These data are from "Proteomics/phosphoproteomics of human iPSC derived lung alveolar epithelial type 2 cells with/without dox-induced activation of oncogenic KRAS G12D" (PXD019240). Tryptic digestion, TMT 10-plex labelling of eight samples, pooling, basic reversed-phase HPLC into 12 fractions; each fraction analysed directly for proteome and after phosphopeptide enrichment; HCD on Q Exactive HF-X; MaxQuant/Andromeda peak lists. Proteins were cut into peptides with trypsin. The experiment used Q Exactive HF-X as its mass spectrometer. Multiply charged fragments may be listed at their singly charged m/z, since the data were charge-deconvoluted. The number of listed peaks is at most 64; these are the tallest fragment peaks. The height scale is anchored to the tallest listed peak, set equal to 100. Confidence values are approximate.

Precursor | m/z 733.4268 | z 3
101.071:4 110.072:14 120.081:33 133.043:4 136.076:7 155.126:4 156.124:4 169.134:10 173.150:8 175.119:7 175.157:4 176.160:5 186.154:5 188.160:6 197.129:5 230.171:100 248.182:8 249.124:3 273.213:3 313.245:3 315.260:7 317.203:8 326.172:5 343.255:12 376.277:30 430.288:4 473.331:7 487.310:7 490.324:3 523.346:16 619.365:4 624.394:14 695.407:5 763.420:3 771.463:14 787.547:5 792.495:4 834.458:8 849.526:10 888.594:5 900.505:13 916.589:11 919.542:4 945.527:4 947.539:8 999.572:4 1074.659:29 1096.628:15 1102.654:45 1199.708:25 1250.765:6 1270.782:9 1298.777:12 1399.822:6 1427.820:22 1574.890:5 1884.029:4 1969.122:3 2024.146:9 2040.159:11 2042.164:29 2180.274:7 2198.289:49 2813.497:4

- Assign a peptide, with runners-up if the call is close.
  [TMT6plex]-SLK[TMT6plex]EGEPVEFTFK[TMT6plex]
Match confidence: secure, 99%

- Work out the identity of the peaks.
  whole tag: 230.171
prec: 2198.289
b6: 1102.654
immonium F: 120.081
y1: 376.277
a6: 1074.659
b7: 1199.708
b9: 1427.820
y2: 523.346
y7: 1096.628
y3: 624.394
y4: 771.463
y5: 900.505
b8: 1298.777
b4: 916.589
a8: 1270.782
b1: 317.203
b5^2: 487.310
a9: 1399.822
a4: 888.594
b10: 1574.890
int EPV: 326.172
b3: 787.547
y6: 999.572
b2: 430.288